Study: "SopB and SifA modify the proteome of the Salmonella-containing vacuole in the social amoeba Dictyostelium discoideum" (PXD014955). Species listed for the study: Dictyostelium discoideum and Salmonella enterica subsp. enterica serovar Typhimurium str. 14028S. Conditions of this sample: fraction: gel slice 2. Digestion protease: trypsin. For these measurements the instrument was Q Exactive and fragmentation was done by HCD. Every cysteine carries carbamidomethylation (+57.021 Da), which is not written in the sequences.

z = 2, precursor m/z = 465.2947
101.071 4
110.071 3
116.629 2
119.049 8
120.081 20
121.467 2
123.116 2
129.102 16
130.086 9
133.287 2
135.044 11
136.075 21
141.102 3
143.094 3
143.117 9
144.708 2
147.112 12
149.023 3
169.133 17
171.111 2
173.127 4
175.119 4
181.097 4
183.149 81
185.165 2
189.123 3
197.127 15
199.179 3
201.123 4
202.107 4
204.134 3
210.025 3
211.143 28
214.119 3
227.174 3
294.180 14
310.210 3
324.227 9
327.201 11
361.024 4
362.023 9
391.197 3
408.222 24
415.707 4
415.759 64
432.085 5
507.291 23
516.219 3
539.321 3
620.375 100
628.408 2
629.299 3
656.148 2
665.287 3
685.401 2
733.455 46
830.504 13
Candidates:
#1 VPILVNFK (confident, 99%)
Formula: C46H76N10O10; Theoretical neutral mass: 928.5746 Da; Mass error: +0.3 ppm; Protein match: 1-phosphatidylinositol 4-kinase (DDB_G0277537, Q54ZN9)
Peak labels: 620.375 is y_5, 183.149 is internal-PI-CO, 415.759 is y_7++, 733.455 is y_6, 211.143 is internal-PI, 408.222 is y_3, 507.291 is y_4, 120.081 is immonium F, 169.133 is a_2, 129.102 is y_1-H2O, 197.127 is b_2, 294.180 is y_2, 830.504 is y_7, 147.112 is y_1, 327.201 is internal-LVN, 130.086 is y_1-NH3, 324.227 is internal-PIL, 310.210 is b_3, 391.197 is y_3-NH3, 214.119 is internal-VN, 227.174 is internal-IL, 199.179 is internal-IL-CO